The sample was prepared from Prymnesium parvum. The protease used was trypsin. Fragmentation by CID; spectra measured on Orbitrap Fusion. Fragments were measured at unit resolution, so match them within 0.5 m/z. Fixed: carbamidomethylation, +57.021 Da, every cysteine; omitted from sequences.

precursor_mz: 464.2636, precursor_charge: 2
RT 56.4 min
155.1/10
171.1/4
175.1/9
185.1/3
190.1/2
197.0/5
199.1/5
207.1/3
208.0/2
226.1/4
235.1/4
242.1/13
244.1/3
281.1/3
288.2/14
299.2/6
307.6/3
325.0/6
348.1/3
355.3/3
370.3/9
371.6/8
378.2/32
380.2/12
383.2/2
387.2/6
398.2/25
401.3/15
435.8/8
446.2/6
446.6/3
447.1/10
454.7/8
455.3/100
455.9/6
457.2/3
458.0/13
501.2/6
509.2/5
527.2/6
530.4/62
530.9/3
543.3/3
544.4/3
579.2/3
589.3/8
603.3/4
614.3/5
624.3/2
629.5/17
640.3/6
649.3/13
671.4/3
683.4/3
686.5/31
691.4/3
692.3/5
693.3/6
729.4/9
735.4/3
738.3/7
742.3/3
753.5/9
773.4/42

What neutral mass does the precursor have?
926.513 Da. Working: subtract the proton mass 1.00728 from the m/z, then multiply by 2.

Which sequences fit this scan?
GPSGVELLR
Match probability: 99%

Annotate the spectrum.
155.1 b2; 175.1 y1; 242.1 b3; 281.1 b4-H2O; 288.2 y2; 299.2 b4; 370.3 a5; 378.2 y7-H2O^2; 380.2 b5-H2O; 398.2 b5; 401.3 y3; 455.3 prec-H2O^2; 509.2 b6-H2O; 527.2 b6; 530.4 y4; 629.5 y5; 640.3 b7; 686.5 y6; 735.4 b8-H2O; 753.5 b8; 773.4 y7

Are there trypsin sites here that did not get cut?
There are none.